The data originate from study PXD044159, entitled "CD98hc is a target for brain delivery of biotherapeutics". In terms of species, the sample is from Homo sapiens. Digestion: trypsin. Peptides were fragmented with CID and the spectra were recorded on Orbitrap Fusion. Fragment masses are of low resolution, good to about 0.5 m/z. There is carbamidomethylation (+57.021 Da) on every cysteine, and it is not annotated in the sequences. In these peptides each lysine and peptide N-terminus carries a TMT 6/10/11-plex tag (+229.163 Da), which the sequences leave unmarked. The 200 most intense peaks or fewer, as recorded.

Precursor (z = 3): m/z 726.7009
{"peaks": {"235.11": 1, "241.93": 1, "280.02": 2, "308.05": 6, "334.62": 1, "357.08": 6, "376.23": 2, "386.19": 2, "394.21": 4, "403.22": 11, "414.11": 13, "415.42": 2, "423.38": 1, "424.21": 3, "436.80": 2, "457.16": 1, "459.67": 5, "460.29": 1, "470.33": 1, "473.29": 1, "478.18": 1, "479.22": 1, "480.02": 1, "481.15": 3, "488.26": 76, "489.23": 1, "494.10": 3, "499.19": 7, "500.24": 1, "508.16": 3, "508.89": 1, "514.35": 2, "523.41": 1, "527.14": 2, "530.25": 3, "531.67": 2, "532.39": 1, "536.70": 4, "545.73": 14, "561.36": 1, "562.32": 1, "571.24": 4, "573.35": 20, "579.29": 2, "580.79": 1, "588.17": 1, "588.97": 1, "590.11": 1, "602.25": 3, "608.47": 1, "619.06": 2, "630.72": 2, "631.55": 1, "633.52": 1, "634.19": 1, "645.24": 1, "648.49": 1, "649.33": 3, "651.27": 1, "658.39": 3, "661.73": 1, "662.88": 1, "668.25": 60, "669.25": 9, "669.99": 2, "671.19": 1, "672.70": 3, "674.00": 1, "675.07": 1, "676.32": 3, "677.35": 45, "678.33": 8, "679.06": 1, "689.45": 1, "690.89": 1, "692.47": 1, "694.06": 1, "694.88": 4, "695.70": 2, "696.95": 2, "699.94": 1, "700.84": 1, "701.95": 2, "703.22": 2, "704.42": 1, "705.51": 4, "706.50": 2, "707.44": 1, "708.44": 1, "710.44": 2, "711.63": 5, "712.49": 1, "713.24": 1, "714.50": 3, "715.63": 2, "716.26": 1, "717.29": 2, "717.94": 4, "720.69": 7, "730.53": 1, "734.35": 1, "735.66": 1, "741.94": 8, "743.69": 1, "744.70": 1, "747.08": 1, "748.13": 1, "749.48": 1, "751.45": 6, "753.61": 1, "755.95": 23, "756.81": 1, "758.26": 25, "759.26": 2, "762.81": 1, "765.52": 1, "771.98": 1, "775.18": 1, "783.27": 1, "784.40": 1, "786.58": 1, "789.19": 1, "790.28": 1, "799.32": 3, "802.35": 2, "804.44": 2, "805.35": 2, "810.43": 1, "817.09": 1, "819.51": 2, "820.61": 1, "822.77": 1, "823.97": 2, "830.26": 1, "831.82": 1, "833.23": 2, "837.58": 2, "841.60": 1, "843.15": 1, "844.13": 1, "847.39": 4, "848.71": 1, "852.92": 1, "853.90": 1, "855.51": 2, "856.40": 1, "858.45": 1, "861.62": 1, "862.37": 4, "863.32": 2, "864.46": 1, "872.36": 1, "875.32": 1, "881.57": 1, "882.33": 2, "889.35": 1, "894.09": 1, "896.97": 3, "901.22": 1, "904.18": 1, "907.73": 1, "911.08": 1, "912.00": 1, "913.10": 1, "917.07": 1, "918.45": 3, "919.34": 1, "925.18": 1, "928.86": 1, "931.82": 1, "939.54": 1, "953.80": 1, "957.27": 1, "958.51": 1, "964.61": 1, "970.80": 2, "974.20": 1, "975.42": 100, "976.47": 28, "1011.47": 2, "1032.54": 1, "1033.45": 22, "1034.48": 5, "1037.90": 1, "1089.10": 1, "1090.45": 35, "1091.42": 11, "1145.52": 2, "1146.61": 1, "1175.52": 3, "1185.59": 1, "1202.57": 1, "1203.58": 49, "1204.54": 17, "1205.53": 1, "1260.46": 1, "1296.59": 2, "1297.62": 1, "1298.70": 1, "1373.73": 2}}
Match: GVSGFP[Oxidation]GADGIP[Oxidation]GHPGQGGPR
Reliability: likely, 75%
Interpreted peaks: 571.24 = y6; 668.25 = y7; 805.35 = y8; 403.22 = y8(2+); 862.37 = y9; 975.42 = y10; 488.26 = y10(2+); 573.35 = y12(2+); 630.72 = y13(2+); 694.88 = y15(2+); 751.45 = y16(2+); 530.25 = b4; 677.35 = b5; 847.39 = b7; 918.45 = b8; 1033.45 = b9; 1090.45 = b10; 545.73 = b10(2+); 1203.58 = b11; 602.25 = b11(2+); 1373.73 = b13; 755.95 = b14(2+); 649.33 = a5; 669.25 = y7 isotope; 863.32 = y9 isotope; 919.34 = b8 isotope; 976.47 = y10 isotope; 1034.48 = b9 isotope; 1091.42 = b10 isotope; 1204.54 = b11 isotope